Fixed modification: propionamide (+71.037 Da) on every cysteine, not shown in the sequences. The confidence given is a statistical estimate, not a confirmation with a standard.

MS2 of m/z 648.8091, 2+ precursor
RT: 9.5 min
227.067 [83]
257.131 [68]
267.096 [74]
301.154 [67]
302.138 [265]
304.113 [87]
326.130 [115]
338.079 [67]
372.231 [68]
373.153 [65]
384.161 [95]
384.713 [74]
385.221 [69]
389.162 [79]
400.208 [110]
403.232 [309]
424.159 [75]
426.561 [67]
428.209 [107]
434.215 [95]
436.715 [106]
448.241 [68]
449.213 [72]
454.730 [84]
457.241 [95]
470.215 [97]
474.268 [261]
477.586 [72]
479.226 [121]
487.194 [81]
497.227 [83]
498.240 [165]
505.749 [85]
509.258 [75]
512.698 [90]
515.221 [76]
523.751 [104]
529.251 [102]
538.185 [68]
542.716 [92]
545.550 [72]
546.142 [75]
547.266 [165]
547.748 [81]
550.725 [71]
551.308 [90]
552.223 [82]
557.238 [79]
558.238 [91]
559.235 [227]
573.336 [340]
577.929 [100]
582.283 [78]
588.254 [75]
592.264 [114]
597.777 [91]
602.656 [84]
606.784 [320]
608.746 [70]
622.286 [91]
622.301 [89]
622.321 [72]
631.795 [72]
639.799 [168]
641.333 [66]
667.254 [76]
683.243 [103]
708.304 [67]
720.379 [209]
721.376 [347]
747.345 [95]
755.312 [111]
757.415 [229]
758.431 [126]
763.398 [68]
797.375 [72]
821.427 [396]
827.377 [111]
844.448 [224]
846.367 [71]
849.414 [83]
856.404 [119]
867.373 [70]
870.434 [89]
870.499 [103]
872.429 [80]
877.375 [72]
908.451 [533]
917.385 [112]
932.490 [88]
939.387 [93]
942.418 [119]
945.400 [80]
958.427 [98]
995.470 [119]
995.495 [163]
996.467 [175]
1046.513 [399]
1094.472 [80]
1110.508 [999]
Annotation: y3 403.232, y4 474.268, y5 573.336, y6 720.379, y7 821.427, y8 908.451, y8++ 454.730, y9 995.495, y9++ 498.240, y10 1110.508, b3 302.138, b4 389.162, y3-H2O 385.221, y4-NH3 457.241, y10-CH4SO 1046.513, b6-H2O 559.235, b9-NH3 877.375, precursor-H2O++ 639.799
Best candidate: SVN(deam)SSTM(ox)VAQQK
Probability correct: 0.98
Other candidates: none found
PTMs: deamidation on N3 and oxidation on M7
Elemental formula: C51H89N15O22S
Error: +0.7 ppm
Share of listed intensity explained: 38%
Bonds covered: 8 of 11
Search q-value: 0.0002
From protein: Septin-7 (SEPTIN7, Q16181)
Precursor neutral mass: 1295.604 Da
Stretches of unproven order: S1-V2, Q10-K12

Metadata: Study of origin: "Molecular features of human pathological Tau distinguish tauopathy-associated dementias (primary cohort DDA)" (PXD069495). Species sampled: Homo sapiens. Sample details: material: cerebral cortex; clinical group: Alzheimer disease; extract: sarkosyl-insoluble fraction. The protease here was trypsin. The mass spectrometer was timsTOF Pro.